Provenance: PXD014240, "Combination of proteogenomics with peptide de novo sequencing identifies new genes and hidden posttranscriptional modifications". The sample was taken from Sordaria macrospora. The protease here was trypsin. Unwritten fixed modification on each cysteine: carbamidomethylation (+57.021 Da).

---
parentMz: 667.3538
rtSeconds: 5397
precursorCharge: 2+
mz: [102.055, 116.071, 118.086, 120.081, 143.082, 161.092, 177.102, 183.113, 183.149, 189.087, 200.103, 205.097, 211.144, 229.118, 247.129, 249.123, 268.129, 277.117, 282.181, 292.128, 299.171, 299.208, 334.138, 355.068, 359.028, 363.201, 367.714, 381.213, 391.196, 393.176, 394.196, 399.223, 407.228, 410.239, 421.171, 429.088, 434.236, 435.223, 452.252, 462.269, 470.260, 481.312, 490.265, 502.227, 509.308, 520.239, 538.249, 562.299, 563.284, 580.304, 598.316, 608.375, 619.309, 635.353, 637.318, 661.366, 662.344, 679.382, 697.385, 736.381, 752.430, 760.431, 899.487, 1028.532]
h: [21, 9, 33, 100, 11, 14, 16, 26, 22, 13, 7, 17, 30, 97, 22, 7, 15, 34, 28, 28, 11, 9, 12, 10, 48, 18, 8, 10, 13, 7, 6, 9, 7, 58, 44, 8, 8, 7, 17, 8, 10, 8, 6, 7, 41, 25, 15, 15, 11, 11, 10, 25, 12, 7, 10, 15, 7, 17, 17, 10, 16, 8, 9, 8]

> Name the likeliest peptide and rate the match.
STPLAQVVSGFEV [near certain]

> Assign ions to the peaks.
120.081 immonium F | 229.118 y2-H2O+ | 410.239 int(PLAQ) | 421.171 int(SGFE) | 509.308 int(PLAQV) | 118.086 y1+ | 282.181 int(PLA) | 292.128 int(SGF) | 520.239 y5-H2O+ | 608.375 int(PLAQVV) | 247.129 y2+ | 102.055 immonium E | 697.385 b7+ | 452.252 b5-H2O+ | 679.382 b7-H2O+ | 268.129 b3-H2O+ | 538.249 y5+ | 161.092 a2+ | 391.196 int(VSGF) | 189.087 b2+ | 334.138 int(GFE) | 619.309 y6-H2O+ | 580.304 b6-H2O+ | 299.171 int(AQV) | 470.260 b5+ | 637.318 y6+ | 598.316 b6+ | 381.213 b4-H2O+ | 736.381 y7+ | 399.223 b4+ | 394.196 y3+

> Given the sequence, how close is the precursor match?
Using the theoretical m/z of 667.3535, one obtains an error of +0.4 ppm.